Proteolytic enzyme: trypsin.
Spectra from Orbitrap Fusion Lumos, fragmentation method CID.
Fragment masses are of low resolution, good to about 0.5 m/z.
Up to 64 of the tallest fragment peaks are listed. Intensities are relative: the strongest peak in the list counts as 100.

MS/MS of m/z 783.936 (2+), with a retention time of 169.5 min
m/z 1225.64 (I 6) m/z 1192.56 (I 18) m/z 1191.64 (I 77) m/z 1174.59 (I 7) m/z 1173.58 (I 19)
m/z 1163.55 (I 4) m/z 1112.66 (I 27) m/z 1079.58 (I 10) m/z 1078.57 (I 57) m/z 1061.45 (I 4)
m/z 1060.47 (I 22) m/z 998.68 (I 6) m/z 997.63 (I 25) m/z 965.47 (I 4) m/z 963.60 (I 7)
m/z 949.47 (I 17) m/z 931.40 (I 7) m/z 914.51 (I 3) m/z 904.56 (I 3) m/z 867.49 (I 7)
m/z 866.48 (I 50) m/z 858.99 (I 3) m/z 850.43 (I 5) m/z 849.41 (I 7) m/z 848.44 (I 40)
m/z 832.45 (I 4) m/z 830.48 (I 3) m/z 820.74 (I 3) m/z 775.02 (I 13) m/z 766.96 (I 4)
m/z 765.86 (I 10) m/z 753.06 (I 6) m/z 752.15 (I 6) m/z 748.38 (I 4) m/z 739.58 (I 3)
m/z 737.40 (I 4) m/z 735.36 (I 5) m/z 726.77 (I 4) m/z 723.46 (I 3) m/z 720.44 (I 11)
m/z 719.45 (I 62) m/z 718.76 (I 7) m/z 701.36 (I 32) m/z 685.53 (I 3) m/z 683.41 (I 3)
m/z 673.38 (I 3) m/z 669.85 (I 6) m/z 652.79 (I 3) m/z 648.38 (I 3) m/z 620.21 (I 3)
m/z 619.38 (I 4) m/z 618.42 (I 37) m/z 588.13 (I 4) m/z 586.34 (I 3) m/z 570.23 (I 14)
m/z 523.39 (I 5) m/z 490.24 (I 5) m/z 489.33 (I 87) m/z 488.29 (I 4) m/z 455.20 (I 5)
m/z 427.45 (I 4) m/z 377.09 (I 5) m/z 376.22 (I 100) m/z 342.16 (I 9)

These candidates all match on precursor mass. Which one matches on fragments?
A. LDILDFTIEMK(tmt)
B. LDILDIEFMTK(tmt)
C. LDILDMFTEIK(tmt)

LDILDMFTEIK(tmt), choice C. b and y ions that find a matching peak: 12 for A, 10 for B and 17 for C.

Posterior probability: 99%
What each peak is:
- 376.22: y1
- 489.33: y2
- 618.42: y3
- 719.45: y4
- 866.48: y5
- 997.63: y6
- 1112.66: y7
- 1225.64: y8
- 669.85: y9 2+
- 342.16: b3
- 455.20: b4
- 570.23: b5
- 701.36: b6
- 848.44: b7
- 949.47: b8
- 1078.57: b9
- 1191.64: b10
- 683.41: b6-H2O
- 830.48: b7-H2O
- 931.40: b8-H2O
- 1060.47: b9-H2O
- 1173.58: b10-H2O
- 673.38: a6
- 775.02: precursor-H2O 2+
- 377.09: y1 isotope
- 490.24: y2 isotope
- 619.38: y3 isotope
- 720.44: y4 isotope
- 867.49: y5 isotope
- 998.68: y6 isotope
- 1061.45: b9-H2O isotope
- 1079.58: b9 isotope
- 1174.59: b10-H2O isotope
- 1192.56: b10 isotope